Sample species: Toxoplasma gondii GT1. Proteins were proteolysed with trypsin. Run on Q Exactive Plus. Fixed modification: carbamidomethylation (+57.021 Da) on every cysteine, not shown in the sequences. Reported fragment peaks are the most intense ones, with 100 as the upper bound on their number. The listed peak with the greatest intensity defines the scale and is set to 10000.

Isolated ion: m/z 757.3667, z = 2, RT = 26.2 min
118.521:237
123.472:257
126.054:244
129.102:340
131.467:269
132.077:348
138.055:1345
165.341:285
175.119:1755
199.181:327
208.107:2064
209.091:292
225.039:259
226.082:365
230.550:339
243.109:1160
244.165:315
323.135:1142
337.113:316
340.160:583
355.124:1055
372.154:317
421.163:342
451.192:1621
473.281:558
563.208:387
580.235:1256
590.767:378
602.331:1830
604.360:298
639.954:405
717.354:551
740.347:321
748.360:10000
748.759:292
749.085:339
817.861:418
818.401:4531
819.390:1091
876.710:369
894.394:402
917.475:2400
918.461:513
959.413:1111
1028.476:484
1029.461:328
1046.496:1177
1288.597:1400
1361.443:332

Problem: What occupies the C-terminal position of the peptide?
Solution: Arginine (R)

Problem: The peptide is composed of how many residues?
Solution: Number of residues: 13.

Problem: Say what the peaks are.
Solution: 175.119: y1, 473.281: y4, 602.331: y5, 717.354: y6, 818.401: y7, 917.475: y8, 1046.496: y9, 1288.597: y11, 340.160: b3, 208.107: b2-H2O, 209.091: b2-NH3, 323.135: b3-NH3, 451.192: b4-NH3, 580.235: b5-NH3, 894.394: b8-H2O, 748.360: precursor-H2O^2, 243.109: NQ internal, 372.154: NQE internal

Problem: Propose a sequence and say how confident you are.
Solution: QPNQEVTDENALR, firm